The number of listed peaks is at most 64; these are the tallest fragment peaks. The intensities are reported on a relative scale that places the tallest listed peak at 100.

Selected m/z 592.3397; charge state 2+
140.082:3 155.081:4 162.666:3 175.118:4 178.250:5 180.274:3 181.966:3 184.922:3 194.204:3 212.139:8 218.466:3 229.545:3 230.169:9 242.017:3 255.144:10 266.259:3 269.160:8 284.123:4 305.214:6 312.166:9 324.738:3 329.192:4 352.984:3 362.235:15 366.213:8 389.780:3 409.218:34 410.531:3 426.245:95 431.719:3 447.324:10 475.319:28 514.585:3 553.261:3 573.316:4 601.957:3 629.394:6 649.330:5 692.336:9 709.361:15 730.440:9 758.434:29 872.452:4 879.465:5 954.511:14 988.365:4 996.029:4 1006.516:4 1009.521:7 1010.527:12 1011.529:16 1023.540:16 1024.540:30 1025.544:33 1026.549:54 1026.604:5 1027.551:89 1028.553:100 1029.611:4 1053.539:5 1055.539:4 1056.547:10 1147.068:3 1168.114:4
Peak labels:
* 175.118 = y_1+ +R
* 329.192 = y_3+ +GP
* 426.245 = y_4+ +P
* 709.361 = y_7+ +PGE
* 362.235 = b_1+ +(+304.21)-G
* 475.319 = b_2+ +L
* 629.394 = b_4+ +PG
* 758.434 = b_5+ +E
* 255.144 = y_2-NH3+
* 312.166 = y_3-NH3+
* 409.218 = y_4-NH3+
* 692.336 = y_7-NH3+
* 447.324 = a_2+
* 730.440 = a_5+
* 284.123 = internal PGE
* 305.214 = tag ion
Putative peptide: (+304.21)-GLPGEPGPR, 99%
Formula: C46[13C]7H87N13[15N]2O15
Theoretical neutral mass: 1182.6682 Da
Species: Homo sapiens
Neutral mass: 1182.665 Da

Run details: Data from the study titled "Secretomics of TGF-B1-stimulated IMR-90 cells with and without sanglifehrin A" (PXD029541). The sample was sourced from Homo sapiens. The study asks whether the natural product sanglifehrin A, which targets the collagen chaperone cyclophilin B, reduces collagen secretion by activated myofibroblasts. The secreted proteins of TGF-beta1-stimulated IMR-90 lung fibroblasts, with and without sanglifehrin A, were profiled by TMT-labelled quantitative proteomics. Each run holds a fraction of one multiplexed pool. Conditions of this sample: strain: IMR-90; material: lung fibroblast culture supernatant (secretome); method: TMT multiplexed, Orbitrap Fusion Lumos; extract: tryptic peptides. Proteins were digested with trypsin.